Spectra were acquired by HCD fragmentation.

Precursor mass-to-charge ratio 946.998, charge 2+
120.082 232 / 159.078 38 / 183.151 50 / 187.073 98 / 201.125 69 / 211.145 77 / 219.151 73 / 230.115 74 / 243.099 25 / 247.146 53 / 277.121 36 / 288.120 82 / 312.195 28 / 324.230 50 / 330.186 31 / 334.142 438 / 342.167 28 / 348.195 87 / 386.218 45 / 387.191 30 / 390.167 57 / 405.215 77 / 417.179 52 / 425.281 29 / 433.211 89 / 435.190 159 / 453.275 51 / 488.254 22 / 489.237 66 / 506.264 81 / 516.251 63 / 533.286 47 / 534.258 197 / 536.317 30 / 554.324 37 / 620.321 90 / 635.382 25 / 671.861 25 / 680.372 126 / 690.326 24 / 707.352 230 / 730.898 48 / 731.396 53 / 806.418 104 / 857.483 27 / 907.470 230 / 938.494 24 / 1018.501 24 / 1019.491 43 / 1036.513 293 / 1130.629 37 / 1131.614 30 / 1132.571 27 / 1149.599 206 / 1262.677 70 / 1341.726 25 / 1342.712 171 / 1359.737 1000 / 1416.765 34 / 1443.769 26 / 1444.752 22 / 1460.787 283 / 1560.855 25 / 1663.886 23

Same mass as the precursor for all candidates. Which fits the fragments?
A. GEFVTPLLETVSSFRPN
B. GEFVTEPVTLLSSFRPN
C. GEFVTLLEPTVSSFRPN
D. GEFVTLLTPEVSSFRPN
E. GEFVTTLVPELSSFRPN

GEFVTPLLETVSSFRPN, labeled A. Match counts for b and y ions: 20 for A, 14 for B, 16 for C, 15 for D and 14 for E.

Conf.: confident
Fragment annotation: 120.082: immonium F, 159.078: a_2, 183.151: int. PL-CO, 187.073: b_2, 201.125: int. VT, 211.145: int. PL, 219.151: int. FV-CO, 230.115: y_2, 247.146: int. FV, 277.121: int. EF, 312.195: int. TPL, 324.230: int. PLL, 330.186: int. FVT-H2O, 334.142: b_3, 348.195: int. FVT, 386.218: y_3, 405.215: a_4, 425.281: int. TPLL, 433.211: b_4, 453.275: int. PLLE, 506.264: a_5, 516.251: b_5-H2O, 533.286: y_4, 534.258: b_5, 554.324: int. PLLET, 620.321: y_5, 671.861: y_12-NH3²⁺, 680.372: y_12²⁺, 690.326: y_6-NH3, 707.352: y_6, 730.898: y_13²⁺, 731.396: y_13²⁺ 13C, 806.418: y_7, 857.483: b_8, 907.470: y_8, 938.494: precursor-NH3²⁺, 1018.501: y_9-H2O, 1019.491: y_9-NH3, 1036.513: y_9, 1132.571: y_10-NH3, 1149.599: y_10, 1262.677: y_11, 1341.726: y_12-H2O, 1359.737: y_12, 1443.769: y_13-NH3, 1460.787: y_13, 1663.886: b_15